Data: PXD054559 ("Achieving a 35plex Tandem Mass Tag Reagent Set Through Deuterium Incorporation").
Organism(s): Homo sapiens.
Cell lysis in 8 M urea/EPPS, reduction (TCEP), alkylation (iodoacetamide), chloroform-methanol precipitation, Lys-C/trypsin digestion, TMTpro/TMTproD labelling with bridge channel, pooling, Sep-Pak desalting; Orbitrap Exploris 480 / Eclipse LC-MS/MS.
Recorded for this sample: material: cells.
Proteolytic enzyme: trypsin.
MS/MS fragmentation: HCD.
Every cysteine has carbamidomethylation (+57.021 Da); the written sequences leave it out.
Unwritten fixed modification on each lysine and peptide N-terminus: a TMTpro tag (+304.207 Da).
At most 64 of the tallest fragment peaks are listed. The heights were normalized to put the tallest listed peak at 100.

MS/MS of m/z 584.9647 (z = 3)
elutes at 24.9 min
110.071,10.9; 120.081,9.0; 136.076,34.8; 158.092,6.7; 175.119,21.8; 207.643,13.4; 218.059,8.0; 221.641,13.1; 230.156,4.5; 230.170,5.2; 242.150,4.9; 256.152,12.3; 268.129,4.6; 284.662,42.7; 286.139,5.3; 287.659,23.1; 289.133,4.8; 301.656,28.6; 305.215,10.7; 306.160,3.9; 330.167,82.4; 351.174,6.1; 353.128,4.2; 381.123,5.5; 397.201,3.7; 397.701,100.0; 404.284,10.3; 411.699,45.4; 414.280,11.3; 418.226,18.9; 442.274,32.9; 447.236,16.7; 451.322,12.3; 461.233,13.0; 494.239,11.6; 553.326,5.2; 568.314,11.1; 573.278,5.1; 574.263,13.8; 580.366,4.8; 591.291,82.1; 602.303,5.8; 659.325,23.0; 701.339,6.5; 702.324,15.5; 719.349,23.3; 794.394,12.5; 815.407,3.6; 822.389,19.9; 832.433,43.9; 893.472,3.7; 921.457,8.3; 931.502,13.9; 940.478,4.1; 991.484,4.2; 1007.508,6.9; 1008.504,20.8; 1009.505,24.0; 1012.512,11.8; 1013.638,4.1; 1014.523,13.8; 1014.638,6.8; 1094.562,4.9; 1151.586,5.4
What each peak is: y1 +R (175.12), y2 +M (306.16), y4 +ST (494.24), y5 +P (591.29), y6 +Q (719.35), y7 +L (832.43), y8 +V (931.50), y9 +Y (1094.56), y10 +G (1151.59), b1 +H (442.27), b1++ (221.64), b2 +C (602.30), b2++ (301.66), b3 +G (659.33), b3++ (330.17), b4 +Y (822.39), b4++ (411.70), b5 +V (921.46), b5++ (461.23), y1-NH3 (158.09), y2-NH3 (289.13), y5-H2O (573.28), y5-NH3 (574.26), y6-H2O (701.34), y6-NH3 (702.32), y6-H2O++ (351.17), y7-NH3 (815.41), a1 (414.28), a4 (794.39), internal CG (218.06), internal LQ (242.15), internal PST-H2O (268.13), internal PST (286.14), internal CGY (381.12), Imm-H (110.07), Imm-Y (136.08), intact tag (305.22)
Candidate peptides:
* HCGYVLQPSTMR, probability 0.99
Mods: only the fixed ones; Molecular formula: C69[13C]7H122N20[15N]2O21S2; Theoretical neutral mass: 1751.8772 Da; Explained intensity: 62%; Bond coverage: 10 of 11; Protein: 1-phosphatidylinositol 4,5-bisphosphate phosphodiesterase gamma-1 (PLCG1, P19174); Protein's organism: Homo sapiens; Stretches of unproven order: S9-T10